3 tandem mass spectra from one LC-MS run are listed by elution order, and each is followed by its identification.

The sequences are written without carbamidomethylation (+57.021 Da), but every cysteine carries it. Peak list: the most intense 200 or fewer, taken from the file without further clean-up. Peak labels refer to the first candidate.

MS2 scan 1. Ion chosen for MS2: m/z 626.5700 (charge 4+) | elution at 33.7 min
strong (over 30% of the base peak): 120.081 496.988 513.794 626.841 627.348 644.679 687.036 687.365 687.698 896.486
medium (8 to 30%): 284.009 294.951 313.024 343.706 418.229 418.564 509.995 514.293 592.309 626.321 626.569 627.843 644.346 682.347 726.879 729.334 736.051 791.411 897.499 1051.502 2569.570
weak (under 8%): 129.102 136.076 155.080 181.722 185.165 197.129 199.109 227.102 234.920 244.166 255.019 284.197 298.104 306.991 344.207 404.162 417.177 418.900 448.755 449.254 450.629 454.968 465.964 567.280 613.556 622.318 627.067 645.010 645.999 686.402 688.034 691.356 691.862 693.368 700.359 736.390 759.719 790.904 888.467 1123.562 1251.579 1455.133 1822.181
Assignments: y6+ = 686.402, y6++ = 343.706, y9++ = 513.794, y11+++ = 418.229, y12++ = 691.356, y13++ = 726.879, y15++ = 790.904, y17+++ = 592.309, y18+++ = 644.346, y19+++ = 687.036, y20+++ = 736.051, b3+ = 298.104, b6+ = 729.334, b10+ = 1051.502, b12+ = 1251.579, y12-H2O++ = 682.347, a2+ = 155.080, precursor-NH3++++ = 622.318, precursor++++ = 626.569, int(EP-CO) = 199.109, int(EP) = 227.102, int(PEPKD) = 567.280, immonium F = 120.081, y6++ M+1 = 344.207, y11+++ M+1 = 418.564, y11+++ M+2 = 418.900, y9++ M+1 = 514.293, y18+++ M+1 = 644.679, y18+++ M+2 = 645.010, y19+++ M+1 = 687.365, y19+++ M+2 = 687.698, y19+++ M+3 = 688.034, y12++ M+1 = 691.862, y20+++ M+1 = 736.390, y15++ M+1 = 791.411
Assignment: [Gln->pyro-Glu]-QADFQRPPGAAEPEPKDGGLQRR, fairly confident
Modified residues: cyclisation to pyroglutamate on the N-terminus
Order not fixed by the main ion series: Q1-D3, G9-A10, P13-E14, P15-D17, G18-R23

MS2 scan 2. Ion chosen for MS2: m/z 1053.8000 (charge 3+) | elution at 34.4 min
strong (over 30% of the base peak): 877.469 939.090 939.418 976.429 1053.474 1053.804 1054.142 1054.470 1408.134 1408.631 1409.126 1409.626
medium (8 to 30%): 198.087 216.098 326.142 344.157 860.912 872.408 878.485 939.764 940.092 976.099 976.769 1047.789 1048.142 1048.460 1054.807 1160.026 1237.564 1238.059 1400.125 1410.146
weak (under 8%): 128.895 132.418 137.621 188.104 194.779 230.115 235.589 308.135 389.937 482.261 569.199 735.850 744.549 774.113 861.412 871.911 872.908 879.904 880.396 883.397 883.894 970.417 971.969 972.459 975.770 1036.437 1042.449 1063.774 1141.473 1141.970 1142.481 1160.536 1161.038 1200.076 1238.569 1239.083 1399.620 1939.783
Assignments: y4+ = 482.261, y8+ = 877.469, y13++ = 735.850, y17++ = 971.969, y22++ = 1237.564, y25++ = 1408.134, y25+++ = 939.090, b2+ = 216.098, b3+ = 344.157, b9+ = 970.417, b20++ = 1141.473, y25-NH3++ = 1399.620, b2-H2O+ = 198.087, b3-H2O+ = 326.142, a2+ = 188.104, precursor-NH3+++ = 1047.789, precursor+++ = 1053.474, int(TQ) = 230.115, y25+++ M+1 = 939.418, precursor+++ M+1 = 1053.804, precursor+++ M+2 = 1054.142, precursor+++ M+3 = 1054.470, b20++ M+1 = 1141.970, b20++ M+2 = 1142.481, y22++ M+1 = 1238.059, y22++ M+2 = 1238.569, y25-NH3++ M+1 = 1400.125, y25++ M+1 = 1408.631, y25++ M+2 = 1409.126, y25++ M+3 = 1409.626
Assignment: NTQPEDGVEMDTRQSPHDEDPQAVTYAK isolated at M+1, fairly confident
Modified residues: none
Order not fixed by the main ion series: N1-T2, P4-D6, G7-E9, M10-D11, T12-S15, P16-D20, P21-V24, T25-K28

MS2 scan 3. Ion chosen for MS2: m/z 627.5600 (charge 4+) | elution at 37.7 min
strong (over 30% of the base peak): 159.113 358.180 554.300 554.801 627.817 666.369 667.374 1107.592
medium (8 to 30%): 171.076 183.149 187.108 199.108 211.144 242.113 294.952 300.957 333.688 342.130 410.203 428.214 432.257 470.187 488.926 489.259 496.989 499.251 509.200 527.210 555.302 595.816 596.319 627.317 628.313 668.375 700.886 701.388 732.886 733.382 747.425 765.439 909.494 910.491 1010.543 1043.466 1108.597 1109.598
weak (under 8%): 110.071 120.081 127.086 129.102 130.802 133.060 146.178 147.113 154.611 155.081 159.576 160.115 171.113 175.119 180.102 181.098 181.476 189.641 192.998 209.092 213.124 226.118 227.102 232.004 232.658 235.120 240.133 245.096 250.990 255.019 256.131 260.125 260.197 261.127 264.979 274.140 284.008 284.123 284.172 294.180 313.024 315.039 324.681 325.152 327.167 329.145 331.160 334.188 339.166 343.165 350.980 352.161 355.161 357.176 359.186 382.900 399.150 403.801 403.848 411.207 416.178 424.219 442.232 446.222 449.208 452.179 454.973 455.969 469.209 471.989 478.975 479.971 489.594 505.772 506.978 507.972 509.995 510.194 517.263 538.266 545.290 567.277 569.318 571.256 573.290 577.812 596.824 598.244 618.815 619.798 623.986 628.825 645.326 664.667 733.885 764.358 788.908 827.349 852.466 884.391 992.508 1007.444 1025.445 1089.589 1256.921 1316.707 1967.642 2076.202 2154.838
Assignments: y1+ = 175.119, y4+ = 432.257, y5+ = 569.318, y6+ = 666.369, y6++ = 333.688, y7+ = 765.439, y8+ = 852.466, y9+ = 909.494, y10+ = 1010.543, y10++ = 505.772, y11+ = 1107.592, y11++ = 554.300, y14++ = 732.886, y14+++ = 488.926, y18+++ = 645.326, b2+ = 187.108, b3+ = 274.140, b5+ = 446.222, b6+ = 517.263, b11+ = 1043.466, y6-H2O++ = 324.681, y7-H2O+ = 747.425, y11-H2O+ = 1089.589, y11-H2O++ = 545.290, y12-H2O++ = 618.815, y14-CH4SO++ = 700.886, b3-H2O+ = 256.131, b4-H2O+ = 357.176, b5-H2O+ = 428.214, b6-H2O+ = 499.251, b11-H2O+ = 1025.445, a2+ = 159.113, int(GP-CO) = 127.086, int(GP) = 155.081, int(GL) = 171.113, int(PT-H2O) = 181.098, int(PL-CO) = 183.149, int(PT) = 199.108, int(PE-H2O) = 209.092, int(PL) = 211.144, int(QP) = 226.118, int(PE) = 227.102, int(PH) = 235.120, int(STA-H2O) = 242.113, int(M[Oxidation]P) = 245.096, int(STA) = 260.125, int(LM[Oxidation]) = 261.127, int(GPE) = 284.123, int(STAA) = 331.160, int(VPH) = 334.188, int(PED) = 342.130, int(PTGS) = 343.165, int(AGPE) = 355.161, int(PLM[Oxidation]) = 358.180, int(GPED) = 399.150, int(PTGSV) = 442.232, int(PEDQ) = 470.187, immonium H = 110.071, a2+ M+1 = 160.115, int(PLM[Oxidation]) M+1 = 359.186, y14+++ M+1 = 489.259, y14+++ M+2 = 489.594, y11++ M+1 = 554.801, y11++ M+2 = 555.302, y6+ M+1 = 667.374, y6+ M+2 = 668.375, y14-CH4SO++ M+1 = 701.388, y14++ M+1 = 733.382, y14++ M+2 = 733.885, y9+ M+1 = 910.491, y11+ M+1 = 1108.597, y11+ M+2 = 1109.598
Assignment: SVSTAAGPEDQPLM[Oxidation]PTGSVPHSGLR, confident
Modified residues: oxidation on M14
Order not fixed by the main ion series: S1-V2, T4-A5, P8-Q11, P12-M14, S22-L24

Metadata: The sample analysed here came from Homo sapiens. The digesting enzyme was trypsin. Precursor fragmentation: HCD.